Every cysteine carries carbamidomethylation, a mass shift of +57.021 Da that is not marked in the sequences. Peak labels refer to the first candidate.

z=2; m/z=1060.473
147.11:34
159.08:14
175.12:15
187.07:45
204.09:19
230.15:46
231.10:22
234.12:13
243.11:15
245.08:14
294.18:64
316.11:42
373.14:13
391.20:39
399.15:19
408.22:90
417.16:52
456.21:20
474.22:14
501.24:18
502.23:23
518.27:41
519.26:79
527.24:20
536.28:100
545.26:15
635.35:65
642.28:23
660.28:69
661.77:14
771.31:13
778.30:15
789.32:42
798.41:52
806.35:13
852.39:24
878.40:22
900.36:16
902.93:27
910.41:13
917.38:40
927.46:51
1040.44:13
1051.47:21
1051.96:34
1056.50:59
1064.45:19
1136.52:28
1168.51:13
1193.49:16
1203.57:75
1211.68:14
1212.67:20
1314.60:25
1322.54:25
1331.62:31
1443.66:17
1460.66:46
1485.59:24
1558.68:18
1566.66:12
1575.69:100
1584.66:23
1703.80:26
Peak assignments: 147.11: y1, 294.18: y2, 408.22: y3, 536.28: y4, 635.35: y5, 798.41: y6, 927.46: y7, 1056.50: y8, 1203.57: y9, 1331.62: y10, 1460.66: y11, 1575.69: y12, 852.39: y13(2+), 902.93: y14(2+), 187.07: b2, 316.11: b3, 417.16: b4, 545.26: b5, 660.28: b6, 789.32: b7, 917.38: b8, 1064.45: b9, 1193.49: b10, 1322.54: b11, 661.77: b11(2+), 1485.59: b12, 1584.66: b13, 391.20: y3-NH3, 518.27: y4-H2O, 519.26: y4-NH3, 1314.60: y10-NH3, 1558.68: y12-NH3, 399.15: b4-H2O, 527.24: b5-H2O, 642.28: b6-H2O, 771.31: b7-H2O, 900.36: b8-NH3, 1566.66: b13-H2O, 159.08: a2, 1051.47: p-H2O(2+), 1051.96: p-NH3(2+), 230.15: TK internal, 231.10: ET internal, 243.11: QN internal, 245.08: DE internal, 373.14: DEQ internal, 474.22: DETK internal
Hits:
* ADETKDEQFEEYVQNFK, very strong, 99%
Elemental formula: C93H134N22O35
Source protein: Amphiphysin (Amph, Q7TQF7)
Protein positions: 31-47

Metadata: Sample: Mus musculus. Proteins were digested with trypsin. Peptides were fragmented with HCD and the spectra were recorded on Q Exactive Plus.